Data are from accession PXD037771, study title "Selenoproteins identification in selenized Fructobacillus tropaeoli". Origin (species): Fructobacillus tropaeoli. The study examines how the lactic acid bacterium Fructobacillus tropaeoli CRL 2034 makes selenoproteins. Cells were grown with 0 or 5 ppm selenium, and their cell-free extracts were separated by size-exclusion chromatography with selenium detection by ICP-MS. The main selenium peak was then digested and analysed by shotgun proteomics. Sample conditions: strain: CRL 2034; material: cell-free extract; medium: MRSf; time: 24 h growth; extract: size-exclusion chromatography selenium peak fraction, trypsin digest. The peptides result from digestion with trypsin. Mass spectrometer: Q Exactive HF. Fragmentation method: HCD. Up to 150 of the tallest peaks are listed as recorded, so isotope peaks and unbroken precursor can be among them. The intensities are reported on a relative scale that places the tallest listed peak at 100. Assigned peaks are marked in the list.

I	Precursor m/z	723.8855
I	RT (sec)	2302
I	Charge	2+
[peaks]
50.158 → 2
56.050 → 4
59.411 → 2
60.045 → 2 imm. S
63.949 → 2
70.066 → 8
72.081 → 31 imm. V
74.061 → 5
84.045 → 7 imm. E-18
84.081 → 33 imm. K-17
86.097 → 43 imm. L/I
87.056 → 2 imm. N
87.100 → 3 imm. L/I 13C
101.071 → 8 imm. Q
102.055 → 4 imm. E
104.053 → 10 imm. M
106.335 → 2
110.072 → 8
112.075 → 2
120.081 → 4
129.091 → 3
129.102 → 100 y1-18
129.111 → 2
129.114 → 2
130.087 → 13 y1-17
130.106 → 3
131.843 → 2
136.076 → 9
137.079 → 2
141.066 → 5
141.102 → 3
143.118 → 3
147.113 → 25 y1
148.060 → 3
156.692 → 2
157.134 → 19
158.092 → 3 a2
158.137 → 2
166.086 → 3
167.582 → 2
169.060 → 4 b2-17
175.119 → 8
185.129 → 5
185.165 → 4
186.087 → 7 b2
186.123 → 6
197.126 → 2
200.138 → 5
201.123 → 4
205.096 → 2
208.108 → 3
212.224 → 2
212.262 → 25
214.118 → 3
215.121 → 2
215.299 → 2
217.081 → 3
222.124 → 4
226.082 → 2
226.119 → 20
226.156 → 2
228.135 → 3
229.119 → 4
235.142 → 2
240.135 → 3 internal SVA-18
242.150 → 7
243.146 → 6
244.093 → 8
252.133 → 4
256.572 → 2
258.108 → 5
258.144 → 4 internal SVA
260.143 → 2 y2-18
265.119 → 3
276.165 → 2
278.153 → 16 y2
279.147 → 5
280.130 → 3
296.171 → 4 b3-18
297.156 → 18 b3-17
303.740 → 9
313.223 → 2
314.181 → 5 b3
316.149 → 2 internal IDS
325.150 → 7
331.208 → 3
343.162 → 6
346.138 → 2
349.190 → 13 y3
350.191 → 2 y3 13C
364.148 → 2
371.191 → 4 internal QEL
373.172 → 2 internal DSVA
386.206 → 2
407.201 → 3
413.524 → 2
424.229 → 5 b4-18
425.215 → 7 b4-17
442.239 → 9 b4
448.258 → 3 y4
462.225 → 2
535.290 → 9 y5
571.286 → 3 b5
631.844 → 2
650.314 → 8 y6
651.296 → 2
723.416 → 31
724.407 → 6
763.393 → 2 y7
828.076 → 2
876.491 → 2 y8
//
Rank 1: ANKQELIDSVAMK
Assignment confidence: 0.99
Mods: none
Elemental formula: C61H107N17O21S
Monoisotopic mass: 1445.7548 Da
Precursor error: +1.1 ppm
Backbone bonds with an ion: 11 of 12
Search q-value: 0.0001
Protein: DNA-binding protein HU (FTRO_0011000, A0A3F3H072)
Protein positions: 2-14
Measured neutral mass: 1445.756 Da